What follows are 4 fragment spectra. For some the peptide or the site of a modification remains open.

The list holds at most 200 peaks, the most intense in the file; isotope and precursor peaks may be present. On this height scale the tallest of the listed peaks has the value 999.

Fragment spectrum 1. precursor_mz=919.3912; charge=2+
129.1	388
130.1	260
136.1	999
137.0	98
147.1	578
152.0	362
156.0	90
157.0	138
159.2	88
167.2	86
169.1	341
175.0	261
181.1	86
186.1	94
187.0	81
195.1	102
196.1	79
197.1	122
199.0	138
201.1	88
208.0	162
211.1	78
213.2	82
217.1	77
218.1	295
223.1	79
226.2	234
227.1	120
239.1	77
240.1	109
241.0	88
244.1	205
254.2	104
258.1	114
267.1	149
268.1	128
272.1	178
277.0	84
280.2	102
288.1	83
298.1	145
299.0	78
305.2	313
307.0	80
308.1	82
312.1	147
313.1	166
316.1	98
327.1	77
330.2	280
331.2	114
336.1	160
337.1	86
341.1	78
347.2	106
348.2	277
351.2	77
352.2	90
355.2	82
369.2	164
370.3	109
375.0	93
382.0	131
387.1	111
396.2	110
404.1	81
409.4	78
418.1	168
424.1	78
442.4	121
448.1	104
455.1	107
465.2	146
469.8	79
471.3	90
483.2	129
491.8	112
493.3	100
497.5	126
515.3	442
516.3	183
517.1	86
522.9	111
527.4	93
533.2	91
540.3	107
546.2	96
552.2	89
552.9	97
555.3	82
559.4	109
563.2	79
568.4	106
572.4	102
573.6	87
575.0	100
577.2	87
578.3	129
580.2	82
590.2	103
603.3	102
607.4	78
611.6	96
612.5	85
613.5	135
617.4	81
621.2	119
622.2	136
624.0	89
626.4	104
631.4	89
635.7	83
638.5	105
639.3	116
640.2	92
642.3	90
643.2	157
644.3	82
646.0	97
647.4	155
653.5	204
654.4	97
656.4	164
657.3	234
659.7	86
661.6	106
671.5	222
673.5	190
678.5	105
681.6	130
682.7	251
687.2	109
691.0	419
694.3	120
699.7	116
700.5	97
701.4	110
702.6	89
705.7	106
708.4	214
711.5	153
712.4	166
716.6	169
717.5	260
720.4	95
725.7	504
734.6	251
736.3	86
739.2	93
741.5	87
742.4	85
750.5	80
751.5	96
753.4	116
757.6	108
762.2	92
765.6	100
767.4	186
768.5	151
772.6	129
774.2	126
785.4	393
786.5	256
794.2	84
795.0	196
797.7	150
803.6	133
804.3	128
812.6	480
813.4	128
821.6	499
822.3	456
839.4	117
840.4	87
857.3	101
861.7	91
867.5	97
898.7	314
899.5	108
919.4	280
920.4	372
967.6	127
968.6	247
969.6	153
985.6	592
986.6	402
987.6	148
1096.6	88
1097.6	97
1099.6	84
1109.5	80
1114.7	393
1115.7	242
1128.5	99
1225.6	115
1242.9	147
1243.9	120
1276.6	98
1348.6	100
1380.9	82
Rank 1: SSS(+79.97)SS(+79.97)QESLNRPLSAK
Assignment confidence: 0.55
Other candidates: SSSS(+79.97)S(+79.97)QESLNRPLSAK (0.15); SS(+79.97)SSS(+79.97)QESLNRPLSAK (0.10); S(+79.97)SSSS(+79.97)QESLNRPLSAK (0.10)
Ions assigned, taking the likeliest candidate:
985.6	y9+
147.1	y1+ or a2+
515.3	y5+
986.6	y9+ iso1
1114.7	y10+
785.4	y7+
129.1	y1-H2O+
898.7	y8+
305.2	y3+
218.1	y2+
175.0	b2+
786.5	y7+ iso1
1115.7	y10+ iso1
671.5	y6+
244.1	b3-H3PO4+
516.3	y5+ iso1
899.5	y8+ iso1
201.1	y2-NH3+
288.1	y3-NH3+

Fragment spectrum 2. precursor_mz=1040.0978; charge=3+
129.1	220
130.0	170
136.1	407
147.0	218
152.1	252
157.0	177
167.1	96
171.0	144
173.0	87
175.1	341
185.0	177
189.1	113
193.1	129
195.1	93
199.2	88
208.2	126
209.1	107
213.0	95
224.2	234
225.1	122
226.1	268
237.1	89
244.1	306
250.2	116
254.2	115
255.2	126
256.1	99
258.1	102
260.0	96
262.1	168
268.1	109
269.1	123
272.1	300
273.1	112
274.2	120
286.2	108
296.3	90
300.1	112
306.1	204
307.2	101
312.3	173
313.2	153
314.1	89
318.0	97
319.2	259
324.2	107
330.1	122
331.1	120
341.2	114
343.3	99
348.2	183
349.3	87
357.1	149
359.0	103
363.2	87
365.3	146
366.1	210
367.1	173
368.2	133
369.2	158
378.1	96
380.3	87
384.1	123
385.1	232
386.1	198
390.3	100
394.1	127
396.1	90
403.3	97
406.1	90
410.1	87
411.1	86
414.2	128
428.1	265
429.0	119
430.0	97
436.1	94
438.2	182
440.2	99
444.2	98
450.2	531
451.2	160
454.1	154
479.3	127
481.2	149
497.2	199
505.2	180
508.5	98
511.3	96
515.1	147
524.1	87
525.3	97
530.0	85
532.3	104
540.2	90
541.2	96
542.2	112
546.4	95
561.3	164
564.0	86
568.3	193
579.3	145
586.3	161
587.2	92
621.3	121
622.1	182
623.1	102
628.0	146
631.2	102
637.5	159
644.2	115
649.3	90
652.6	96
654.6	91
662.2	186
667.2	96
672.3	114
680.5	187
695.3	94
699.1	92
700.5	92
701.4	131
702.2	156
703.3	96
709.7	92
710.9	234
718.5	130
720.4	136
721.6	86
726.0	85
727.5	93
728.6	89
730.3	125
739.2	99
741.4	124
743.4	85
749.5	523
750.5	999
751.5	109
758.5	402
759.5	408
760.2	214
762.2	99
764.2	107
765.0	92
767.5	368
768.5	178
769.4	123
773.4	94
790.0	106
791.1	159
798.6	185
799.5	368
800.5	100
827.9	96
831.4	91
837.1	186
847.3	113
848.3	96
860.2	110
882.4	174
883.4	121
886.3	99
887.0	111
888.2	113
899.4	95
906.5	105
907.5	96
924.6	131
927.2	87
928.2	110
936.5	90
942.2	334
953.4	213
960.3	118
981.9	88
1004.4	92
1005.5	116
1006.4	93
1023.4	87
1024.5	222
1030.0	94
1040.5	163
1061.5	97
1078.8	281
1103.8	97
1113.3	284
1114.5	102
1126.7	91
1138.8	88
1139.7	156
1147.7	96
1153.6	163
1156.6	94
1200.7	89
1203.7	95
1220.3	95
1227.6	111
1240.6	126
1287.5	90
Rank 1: SSS(+79.97)STTASSSPSTVVHSAHSEAADSTEMGDK
Assignment confidence: 0.25
Other candidates: SS(+79.97)SSTTASSSPSTVVHSAHSEAADSTEMGDK (0.15); SSSS(+79.97)TTASSSPSTVVHSAHSEAADSTEMGDK (0.15); S(+79.97)SSSTTASSSPSTVVHSAHSEAADSTEMGDK (0.15); other (0.30)
Ions assigned, taking the likeliest candidate:
450.2	y4+
759.5	y15-H2O++
767.5	y7+
175.1	b2+
244.1	b3-H3PO4+
319.2	y3+
1024.5	y10+
147.0	y1+ or a2+
953.4	y9+
157.0	b2-H2O+
882.4	y8+
262.1	y2+
1153.6	y11+
451.2	y4+ iso1
702.2	b7+
579.3	y5+
1240.6	y12+
883.4	y8+ iso1
631.2	b6+
1030.0	y20++

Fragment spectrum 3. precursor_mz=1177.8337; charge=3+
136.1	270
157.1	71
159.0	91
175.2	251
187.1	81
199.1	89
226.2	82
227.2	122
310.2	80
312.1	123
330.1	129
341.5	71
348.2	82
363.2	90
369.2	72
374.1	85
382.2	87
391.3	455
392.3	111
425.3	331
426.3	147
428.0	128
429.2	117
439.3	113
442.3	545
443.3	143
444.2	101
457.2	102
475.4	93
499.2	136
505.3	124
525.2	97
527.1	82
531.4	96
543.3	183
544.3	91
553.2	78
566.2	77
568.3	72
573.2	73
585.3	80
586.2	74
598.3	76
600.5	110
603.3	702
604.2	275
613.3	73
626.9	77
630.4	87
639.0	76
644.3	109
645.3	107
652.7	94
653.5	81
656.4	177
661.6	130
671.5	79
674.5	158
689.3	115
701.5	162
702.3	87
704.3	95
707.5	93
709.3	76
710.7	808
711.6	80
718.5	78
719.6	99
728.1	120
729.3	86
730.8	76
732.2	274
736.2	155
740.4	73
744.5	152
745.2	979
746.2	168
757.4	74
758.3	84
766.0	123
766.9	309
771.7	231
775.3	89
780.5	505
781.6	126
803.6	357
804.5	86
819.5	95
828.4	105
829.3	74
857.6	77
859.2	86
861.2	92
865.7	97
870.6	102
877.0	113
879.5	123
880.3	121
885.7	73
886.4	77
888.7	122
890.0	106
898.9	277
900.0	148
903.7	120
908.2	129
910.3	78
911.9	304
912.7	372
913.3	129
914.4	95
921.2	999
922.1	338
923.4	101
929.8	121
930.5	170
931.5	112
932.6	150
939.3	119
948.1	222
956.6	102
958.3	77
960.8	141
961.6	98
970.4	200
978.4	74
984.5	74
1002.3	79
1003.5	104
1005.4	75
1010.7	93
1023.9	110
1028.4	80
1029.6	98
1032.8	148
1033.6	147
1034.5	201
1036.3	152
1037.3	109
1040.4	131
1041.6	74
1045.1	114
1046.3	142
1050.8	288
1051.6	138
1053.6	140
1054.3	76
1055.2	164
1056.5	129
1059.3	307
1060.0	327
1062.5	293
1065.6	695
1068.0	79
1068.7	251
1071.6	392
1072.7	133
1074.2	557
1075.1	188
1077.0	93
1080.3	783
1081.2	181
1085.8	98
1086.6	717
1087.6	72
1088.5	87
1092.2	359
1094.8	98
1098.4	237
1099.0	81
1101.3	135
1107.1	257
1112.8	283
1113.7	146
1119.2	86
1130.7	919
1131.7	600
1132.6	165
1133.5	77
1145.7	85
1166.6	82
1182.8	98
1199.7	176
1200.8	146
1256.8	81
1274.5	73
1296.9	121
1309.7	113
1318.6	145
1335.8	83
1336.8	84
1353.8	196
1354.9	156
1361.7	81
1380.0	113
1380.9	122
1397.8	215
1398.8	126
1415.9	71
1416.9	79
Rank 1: FSRPDESSQNRDS(+79.97)APTT(+79.97)PTS(+79.97)PTEFLTPGLR
Assignment confidence: 0.25
Other candidates: FSRPDES(+79.97)SQNRDSAPTT(+79.97)PTS(+79.97)PTEFLTPGLR (0.15); FSRPDESSQNRDS(+79.97)APTTPT(+79.97)S(+79.97)PTEFLTPGLR (0.10); FSRPDESSQNRDSAPT(+79.97)T(+79.97)PTS(+79.97)PTEFLTPGLR (0.10); other (0.40)
Ions assigned, taking the likeliest candidate:
745.2	b13-H3PO4++
1130.7	y10+
710.7	b12++
603.3	b5+
1065.6	y19-H3PO4++
1131.7	y10+ iso1
442.3	y4+
780.5	b14-H3PO4++
391.3	b3+
803.6	y7+
604.2	b5+ iso1
175.2	y1+
1397.8	y13-H3PO4+
1034.5	b9+
543.3	y5+
656.4	y6+
1199.7	y11-H3PO4+
932.6	y8+
1200.8	y11-H3PO4+ iso1
443.3	y4+ iso1
392.3	b3+ iso1
819.5	b7+
363.2	a3+
804.5	y7+ iso1
553.2	b15-H3PO4+++
157.1	y1-H2O+

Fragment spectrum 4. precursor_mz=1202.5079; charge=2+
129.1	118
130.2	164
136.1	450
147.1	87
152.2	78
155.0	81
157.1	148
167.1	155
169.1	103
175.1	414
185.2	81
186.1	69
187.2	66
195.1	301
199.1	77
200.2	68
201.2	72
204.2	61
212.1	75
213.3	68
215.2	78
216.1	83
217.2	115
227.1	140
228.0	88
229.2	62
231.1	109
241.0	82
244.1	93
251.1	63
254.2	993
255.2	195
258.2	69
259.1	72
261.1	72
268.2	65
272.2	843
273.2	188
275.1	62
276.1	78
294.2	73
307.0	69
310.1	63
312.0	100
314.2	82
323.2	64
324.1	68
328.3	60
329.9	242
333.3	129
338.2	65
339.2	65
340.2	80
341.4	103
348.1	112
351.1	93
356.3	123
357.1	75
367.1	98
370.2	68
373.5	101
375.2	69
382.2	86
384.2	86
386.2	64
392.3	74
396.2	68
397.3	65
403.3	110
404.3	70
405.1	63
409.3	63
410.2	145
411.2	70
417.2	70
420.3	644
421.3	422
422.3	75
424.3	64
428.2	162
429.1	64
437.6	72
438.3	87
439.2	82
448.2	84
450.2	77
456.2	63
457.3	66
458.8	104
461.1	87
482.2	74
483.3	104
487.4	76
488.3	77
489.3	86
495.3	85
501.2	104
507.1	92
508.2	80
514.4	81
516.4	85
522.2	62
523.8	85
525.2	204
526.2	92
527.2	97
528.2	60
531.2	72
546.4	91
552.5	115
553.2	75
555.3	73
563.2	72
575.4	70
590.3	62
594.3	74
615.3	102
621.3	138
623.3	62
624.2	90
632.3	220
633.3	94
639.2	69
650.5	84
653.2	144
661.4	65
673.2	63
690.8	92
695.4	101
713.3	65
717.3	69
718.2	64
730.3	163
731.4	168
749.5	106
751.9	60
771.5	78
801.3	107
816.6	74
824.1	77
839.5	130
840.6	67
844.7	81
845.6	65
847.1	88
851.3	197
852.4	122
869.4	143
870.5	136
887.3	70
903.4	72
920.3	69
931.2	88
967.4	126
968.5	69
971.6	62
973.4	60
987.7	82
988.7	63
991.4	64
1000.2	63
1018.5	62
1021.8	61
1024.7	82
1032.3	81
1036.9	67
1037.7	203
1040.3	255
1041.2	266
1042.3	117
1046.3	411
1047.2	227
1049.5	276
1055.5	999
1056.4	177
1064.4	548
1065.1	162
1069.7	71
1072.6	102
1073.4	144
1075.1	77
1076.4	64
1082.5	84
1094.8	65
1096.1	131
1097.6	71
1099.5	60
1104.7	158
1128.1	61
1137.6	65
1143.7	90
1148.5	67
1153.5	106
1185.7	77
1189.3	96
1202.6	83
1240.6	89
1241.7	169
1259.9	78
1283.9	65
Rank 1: no peptide assigned

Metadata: In terms of species, the sample is from Mus musculus. The measurements were made on Orbitrap Fusion Lumos. Low-resolution MS/MS; allow 0.5 m/z on fragment masses.